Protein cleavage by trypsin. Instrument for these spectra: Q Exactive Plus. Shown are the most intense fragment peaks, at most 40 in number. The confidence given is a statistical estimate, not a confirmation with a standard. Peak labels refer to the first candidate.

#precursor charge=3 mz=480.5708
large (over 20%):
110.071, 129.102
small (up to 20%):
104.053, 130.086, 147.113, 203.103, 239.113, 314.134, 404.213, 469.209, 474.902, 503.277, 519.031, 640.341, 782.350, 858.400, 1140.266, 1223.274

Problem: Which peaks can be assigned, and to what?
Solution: 147.113 y1 +K, 404.213 y4 +EGA, 503.277 y5 +V, 640.341 y6 +H, 239.113 b2 +HT, 129.102 y1-H2O, 130.086 y1-NH3, 782.350 b7-H2O, 203.103 int(TT), 104.053 imm. M, 110.071 imm. H

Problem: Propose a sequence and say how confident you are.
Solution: HTTELSMHVEGAK [high, 99%]

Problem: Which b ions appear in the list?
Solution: b2.

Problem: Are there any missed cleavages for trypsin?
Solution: No missed sites.

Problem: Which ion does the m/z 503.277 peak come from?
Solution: Ion: y5. m/z: 503.277. Corresponds to the last 5 residues (VEGAK), charge 1+.

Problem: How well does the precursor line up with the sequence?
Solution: Calculated m/z 480.5698 implies an error of +2.2 ppm.